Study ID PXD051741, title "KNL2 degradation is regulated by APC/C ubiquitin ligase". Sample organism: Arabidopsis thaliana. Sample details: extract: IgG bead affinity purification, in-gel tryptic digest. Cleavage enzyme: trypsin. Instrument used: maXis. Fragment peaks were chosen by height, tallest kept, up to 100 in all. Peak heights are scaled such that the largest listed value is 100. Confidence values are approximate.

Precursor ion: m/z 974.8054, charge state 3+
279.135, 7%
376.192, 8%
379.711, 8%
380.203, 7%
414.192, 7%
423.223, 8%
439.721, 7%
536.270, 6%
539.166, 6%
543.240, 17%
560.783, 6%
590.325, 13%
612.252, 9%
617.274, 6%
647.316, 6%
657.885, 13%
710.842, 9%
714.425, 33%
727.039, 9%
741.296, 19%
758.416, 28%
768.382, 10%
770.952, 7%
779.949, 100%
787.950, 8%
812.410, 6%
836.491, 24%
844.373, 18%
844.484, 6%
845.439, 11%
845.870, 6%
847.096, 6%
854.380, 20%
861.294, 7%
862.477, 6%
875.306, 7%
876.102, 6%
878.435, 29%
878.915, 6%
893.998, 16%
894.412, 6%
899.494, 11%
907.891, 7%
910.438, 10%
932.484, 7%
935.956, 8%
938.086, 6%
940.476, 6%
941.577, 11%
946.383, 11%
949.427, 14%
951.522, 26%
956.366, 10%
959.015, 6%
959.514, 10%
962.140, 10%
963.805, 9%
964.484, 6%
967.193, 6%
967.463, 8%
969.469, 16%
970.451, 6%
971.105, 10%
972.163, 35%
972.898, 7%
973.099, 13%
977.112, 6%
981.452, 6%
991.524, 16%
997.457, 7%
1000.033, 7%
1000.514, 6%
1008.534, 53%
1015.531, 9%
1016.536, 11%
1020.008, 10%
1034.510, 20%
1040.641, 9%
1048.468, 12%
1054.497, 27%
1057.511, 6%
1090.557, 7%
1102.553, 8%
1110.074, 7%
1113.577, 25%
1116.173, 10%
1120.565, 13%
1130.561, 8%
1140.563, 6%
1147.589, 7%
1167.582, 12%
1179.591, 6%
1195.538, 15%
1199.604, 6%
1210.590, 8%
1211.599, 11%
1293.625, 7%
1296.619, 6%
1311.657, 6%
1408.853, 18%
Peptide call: GDC(cam)GVKPEQVEVSDAALLSLIENYC(cam)R
Confidence: good, 90%
Formula: C123H200N34O44S2 | Calculated mass: 2921.3899 Da | Matched intensity: 10% | Bond coverage: 7 of 25 | Neutral mass: 2921.394 Da | Residues whose order the peaks leave open: G1-K6, P7-L17, N23-R26
Annotation: 1054.497 is y8, 854.380 is y6, 741.296 is y5, 969.469 is b19-H2O 2+, 1167.582 is y9, 612.252 is y4, 967.463 is y7, 617.274 is b6